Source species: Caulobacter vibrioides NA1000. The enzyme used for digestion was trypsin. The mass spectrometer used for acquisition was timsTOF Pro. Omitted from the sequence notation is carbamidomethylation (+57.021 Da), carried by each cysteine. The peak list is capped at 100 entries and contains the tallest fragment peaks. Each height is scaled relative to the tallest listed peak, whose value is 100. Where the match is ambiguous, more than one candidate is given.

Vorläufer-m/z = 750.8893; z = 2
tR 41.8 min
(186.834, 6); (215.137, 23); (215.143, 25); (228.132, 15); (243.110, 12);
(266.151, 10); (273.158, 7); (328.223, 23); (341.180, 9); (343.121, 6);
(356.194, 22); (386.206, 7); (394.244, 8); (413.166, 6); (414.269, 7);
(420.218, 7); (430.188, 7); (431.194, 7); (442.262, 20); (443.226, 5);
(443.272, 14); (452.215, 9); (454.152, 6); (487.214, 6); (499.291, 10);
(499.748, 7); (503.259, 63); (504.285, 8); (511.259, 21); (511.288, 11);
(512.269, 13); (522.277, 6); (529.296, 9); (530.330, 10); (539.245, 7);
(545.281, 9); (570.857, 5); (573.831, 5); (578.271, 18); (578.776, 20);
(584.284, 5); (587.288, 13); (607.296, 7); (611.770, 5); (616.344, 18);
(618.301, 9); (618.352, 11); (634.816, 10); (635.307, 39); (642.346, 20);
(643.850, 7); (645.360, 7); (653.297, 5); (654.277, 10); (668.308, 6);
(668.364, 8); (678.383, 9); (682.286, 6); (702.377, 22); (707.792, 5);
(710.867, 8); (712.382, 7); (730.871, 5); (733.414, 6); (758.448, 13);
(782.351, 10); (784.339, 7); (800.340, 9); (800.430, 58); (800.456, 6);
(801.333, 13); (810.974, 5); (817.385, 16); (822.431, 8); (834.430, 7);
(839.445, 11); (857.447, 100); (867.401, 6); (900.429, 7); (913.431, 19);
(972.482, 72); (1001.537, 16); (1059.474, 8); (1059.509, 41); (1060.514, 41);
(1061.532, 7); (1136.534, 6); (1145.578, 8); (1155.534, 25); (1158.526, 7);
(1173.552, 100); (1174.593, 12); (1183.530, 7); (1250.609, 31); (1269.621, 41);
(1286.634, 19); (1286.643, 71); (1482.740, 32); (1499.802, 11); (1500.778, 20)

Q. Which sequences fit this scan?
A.
- TLLNSDGPSLFLSH [confident, 99%]

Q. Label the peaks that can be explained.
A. y11 at 1173.55, y8 at 857.45, y9 at 972.48, y4 at 503.26, y7 at 800.43, y10+i at 1060.51, y10 at 1059.51, y12-NH3 at 1269.62, y12-NH3^2 at 635.31, y11-H2O at 1155.53, b2 at 215.14, b3 at 328.22, y3 at 356.19, b4 at 442.26, y11-NH3^2 at 578.78, y12 at 1286.63, y5 at 616.34, y11-H2O^2 at 578.27, internal-LN at 228.13, y11^2 at 587.29, b5-NH3 at 512.27, y2 at 243.11, y8-H2O at 839.45, b5-H2O at 511.29, y12-H2O^2 at 634.82, b5 at 529.30, b11 at 1145.58, internal-PSLFLS at 645.36, a4 at 414.27, y8-H2O^2 at 420.22